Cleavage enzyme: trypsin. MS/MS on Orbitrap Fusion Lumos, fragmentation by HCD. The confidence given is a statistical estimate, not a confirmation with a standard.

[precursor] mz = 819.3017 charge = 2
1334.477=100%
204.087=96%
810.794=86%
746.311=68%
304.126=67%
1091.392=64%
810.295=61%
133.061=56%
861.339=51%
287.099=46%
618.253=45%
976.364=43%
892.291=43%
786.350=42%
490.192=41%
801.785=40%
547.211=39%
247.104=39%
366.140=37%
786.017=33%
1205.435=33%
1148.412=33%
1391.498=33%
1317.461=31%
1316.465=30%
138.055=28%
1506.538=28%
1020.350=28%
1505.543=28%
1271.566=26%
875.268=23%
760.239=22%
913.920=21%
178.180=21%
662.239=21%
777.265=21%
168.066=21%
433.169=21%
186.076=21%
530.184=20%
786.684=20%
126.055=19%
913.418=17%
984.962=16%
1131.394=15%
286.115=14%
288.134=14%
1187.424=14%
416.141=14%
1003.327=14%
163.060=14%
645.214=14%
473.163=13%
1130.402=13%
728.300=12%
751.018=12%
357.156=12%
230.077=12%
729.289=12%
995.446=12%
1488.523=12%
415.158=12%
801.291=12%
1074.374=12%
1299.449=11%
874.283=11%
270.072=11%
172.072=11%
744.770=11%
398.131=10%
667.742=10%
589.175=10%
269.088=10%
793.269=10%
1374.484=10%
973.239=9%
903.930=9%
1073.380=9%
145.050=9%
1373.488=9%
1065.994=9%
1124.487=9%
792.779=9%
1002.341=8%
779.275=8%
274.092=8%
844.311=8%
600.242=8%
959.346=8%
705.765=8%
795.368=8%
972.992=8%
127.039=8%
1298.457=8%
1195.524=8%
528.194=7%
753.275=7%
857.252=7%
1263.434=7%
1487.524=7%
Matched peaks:
| m/z | ion |
|---|---|
| 133.061 | y1 |
| 247.104 | y2 |
| 304.126 | y3 |
| 433.169 | y4 |
| 547.211 | y6 |
| 662.239 | y7 |
| 777.265 | y8 |
| 892.291 | y9 |
| 1020.350 | y10 |
| 1263.434 | y12 |
| 288.134 | b2 |
| 490.192 | b4 |
| 618.253 | b5 |
| 746.311 | b6 |
| 861.339 | b7 |
| 976.364 | b8 |
| 1091.392 | b9 |
| 1148.412 | b10 |
| 1205.435 | b11 |
| 1334.477 | b12 |
| 1391.498 | b13 |
| 1505.543 | b14 |
| 230.077 | y2-NH3 |
| 286.115 | y3-H2O |
| 287.099 | y3-NH3 |
| 415.158 | y4-H2O |
| 416.141 | y4-NH3 |
| 473.163 | y5-NH3 |
| 530.184 | y6-NH3 |
| 645.214 | y7-NH3 |
| 760.239 | y8-NH3 |
| 874.283 | y9-H2O |
| 875.268 | y9-NH3 |
| 1002.341 | y10-H2O |
| 1003.327 | y10-NH3 |
| 357.156 | b3-H2O |
| 600.242 | b5-H2O |
| 728.300 | b6-H2O |
| 729.289 | b6-NH3 |
| 844.311 | b7-NH3 |
| 959.346 | b8-NH3 |
| 1073.380 | b9-H2O |
| 1074.374 | b9-NH3 |
| 1130.402 | b10-H2O |
| 1131.394 | b10-NH3 |
| 1187.424 | b11-H2O |
| 1316.465 | b12-H2O |
| 1317.461 | b12-NH3 |
| 1373.488 | b13-H2O |
| 1374.484 | b13-NH3 |
| 1487.524 | b14-H2O |
| 1488.523 | b14-NH3 |
| 810.295 | prec-H2O++ |
| 810.794 | prec-NH3++ |
| 172.072 | internal GN |
| 1506.538 | b14 iso1 |
Match: WTSDQQDDDGGEGNN
Match confidence: 0.95
Other contenders: none in contention
Formula: C63H88N20O32 | Theoretical neutral mass: 1636.5874 Da | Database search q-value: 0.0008 | Neutral mass: 1636.589 Da | Order taken from the database: W1-T2